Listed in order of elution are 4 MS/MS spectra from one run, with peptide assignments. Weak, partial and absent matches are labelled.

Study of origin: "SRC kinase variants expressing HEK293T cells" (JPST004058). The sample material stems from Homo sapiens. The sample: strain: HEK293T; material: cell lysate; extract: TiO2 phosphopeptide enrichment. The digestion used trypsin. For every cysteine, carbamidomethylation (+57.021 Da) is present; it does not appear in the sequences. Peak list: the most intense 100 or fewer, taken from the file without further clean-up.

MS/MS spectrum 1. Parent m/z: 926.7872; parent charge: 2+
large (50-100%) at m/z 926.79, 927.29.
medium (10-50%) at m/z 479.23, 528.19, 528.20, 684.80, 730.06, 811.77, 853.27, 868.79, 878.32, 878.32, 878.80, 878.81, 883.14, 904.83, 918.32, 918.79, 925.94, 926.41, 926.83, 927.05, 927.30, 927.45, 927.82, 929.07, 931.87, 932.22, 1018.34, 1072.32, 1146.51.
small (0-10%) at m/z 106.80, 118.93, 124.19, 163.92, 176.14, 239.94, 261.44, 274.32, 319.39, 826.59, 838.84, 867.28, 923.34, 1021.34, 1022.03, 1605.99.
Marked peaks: none made
Proposed sequence: unassigned

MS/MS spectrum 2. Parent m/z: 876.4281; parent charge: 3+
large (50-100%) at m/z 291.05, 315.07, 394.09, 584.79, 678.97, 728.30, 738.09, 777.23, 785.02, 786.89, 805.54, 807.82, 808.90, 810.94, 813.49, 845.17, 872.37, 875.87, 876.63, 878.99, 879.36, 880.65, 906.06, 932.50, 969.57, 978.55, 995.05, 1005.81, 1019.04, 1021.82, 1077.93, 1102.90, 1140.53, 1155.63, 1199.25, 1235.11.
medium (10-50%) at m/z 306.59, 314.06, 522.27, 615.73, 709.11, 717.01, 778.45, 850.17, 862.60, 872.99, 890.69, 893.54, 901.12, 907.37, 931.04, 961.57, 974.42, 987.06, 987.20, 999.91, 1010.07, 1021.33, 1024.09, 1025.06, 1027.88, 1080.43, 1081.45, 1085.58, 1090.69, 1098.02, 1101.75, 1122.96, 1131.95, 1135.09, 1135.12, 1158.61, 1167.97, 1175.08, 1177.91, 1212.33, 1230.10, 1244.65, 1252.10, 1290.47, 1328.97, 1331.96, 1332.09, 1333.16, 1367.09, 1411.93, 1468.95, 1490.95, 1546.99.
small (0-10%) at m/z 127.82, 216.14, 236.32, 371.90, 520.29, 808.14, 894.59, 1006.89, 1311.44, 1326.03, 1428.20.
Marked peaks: none made
Proposed sequence: unassigned

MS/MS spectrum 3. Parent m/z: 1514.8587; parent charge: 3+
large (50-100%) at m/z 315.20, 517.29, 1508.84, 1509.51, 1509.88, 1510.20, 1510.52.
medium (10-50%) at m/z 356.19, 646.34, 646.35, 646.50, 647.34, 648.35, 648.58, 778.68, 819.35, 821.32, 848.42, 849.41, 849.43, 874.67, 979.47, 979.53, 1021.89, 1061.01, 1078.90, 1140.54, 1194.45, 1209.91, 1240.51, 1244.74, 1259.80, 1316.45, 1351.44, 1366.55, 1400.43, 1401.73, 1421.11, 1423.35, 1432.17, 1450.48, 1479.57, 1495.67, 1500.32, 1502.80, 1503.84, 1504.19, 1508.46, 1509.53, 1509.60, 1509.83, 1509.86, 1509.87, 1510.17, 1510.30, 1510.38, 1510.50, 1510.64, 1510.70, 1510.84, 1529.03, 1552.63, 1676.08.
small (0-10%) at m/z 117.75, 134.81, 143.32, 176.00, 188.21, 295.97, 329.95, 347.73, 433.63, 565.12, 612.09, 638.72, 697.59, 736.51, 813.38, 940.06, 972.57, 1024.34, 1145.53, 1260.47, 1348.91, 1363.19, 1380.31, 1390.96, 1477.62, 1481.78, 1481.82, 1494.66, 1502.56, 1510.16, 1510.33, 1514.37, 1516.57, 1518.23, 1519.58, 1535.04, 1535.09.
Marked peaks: none made
Proposed sequence: unidentified

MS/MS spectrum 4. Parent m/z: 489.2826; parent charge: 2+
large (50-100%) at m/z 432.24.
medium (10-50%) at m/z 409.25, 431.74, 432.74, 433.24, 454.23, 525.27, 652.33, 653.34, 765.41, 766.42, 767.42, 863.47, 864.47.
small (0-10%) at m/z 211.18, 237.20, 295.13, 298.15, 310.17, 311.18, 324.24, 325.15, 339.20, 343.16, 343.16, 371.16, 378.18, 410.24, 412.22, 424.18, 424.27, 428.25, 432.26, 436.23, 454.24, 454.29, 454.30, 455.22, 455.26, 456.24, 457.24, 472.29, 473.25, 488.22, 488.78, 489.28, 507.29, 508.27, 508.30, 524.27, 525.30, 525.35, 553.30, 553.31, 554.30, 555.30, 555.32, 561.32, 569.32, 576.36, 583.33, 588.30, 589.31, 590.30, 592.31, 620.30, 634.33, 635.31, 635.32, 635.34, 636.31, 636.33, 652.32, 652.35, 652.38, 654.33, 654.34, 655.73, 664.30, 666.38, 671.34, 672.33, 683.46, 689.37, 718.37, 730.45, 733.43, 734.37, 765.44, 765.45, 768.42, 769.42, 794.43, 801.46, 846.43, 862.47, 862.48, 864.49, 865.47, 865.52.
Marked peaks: none made
Proposed sequence: unassigned